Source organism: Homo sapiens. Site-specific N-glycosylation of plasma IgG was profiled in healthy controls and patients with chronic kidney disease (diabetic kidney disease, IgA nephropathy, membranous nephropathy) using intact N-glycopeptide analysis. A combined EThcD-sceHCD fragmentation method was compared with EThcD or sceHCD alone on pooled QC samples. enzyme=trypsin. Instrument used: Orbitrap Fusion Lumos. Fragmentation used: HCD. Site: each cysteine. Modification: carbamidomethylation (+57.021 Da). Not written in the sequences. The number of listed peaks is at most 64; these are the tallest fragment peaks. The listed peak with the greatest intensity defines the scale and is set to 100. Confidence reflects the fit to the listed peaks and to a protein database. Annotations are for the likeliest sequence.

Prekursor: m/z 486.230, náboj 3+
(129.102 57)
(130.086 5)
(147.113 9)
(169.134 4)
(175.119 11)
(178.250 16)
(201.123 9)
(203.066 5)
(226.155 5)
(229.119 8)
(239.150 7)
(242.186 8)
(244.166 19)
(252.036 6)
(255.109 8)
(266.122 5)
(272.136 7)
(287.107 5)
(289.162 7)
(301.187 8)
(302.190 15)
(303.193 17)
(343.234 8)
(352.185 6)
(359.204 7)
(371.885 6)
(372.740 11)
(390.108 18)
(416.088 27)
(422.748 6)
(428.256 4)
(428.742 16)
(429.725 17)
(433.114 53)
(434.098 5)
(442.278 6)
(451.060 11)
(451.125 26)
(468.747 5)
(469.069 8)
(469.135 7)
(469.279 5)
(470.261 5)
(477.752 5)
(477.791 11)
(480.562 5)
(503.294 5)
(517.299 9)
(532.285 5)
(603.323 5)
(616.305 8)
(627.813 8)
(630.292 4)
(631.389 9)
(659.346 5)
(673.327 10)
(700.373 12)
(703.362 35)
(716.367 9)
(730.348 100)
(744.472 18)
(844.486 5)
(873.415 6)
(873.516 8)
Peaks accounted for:
175.12: y1+ +R
359.20: y3+ +PS
659.35: y7+
627.81: y12++
203.07: b2+ +SD
Peptide: SDSDKHQGSGVPSR (low)